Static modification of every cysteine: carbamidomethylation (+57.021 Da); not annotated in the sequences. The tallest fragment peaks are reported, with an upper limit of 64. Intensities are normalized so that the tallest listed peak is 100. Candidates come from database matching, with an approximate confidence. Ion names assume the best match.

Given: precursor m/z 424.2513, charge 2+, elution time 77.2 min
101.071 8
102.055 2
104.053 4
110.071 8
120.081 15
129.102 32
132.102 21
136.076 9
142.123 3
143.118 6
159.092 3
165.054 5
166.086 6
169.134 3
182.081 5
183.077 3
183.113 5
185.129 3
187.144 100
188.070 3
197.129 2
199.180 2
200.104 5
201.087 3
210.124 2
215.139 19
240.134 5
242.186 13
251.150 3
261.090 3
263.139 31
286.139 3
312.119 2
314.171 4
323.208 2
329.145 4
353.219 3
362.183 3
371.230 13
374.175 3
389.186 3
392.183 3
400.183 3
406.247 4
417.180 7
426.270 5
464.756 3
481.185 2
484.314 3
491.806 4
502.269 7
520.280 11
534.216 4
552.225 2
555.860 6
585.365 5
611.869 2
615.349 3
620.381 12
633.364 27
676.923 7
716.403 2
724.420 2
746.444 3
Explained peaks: 102.06 (imm(E)); 104.05 (imm(M)); 132.10 (y1); 187.14 (a2); 197.13 (b2-H2O); 215.14 (b2); 242.19 (internal LK); 261.09 (internal EM); 263.14 (y2); 353.22 (internal LKE-H2O); 371.23 (internal LKE); 374.18 (y3-H2O); 389.19 (internal KEM); 392.18 (y3); 484.31 (internal LLKE); 502.27 (y4-H2O); 520.28 (y4); 585.37 (b5); 615.35 (y5-H2O); 633.36 (y5); 716.40 (b6); 746.44 (y6)
What it could be: {"TLLKEML": "confident"}
Mods: none; Chemical formula: C38H70N8O11S; Error: -0.5 ppm; Bond coverage: 6 of 6; Order not fixed by the main ion series: none

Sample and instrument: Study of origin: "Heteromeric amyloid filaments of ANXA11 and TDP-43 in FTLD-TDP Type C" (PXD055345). The sample originates from Homo sapiens. Proteolysis: chymotrypsin. Spectra from Q Exactive Plus, fragmentation method HCD.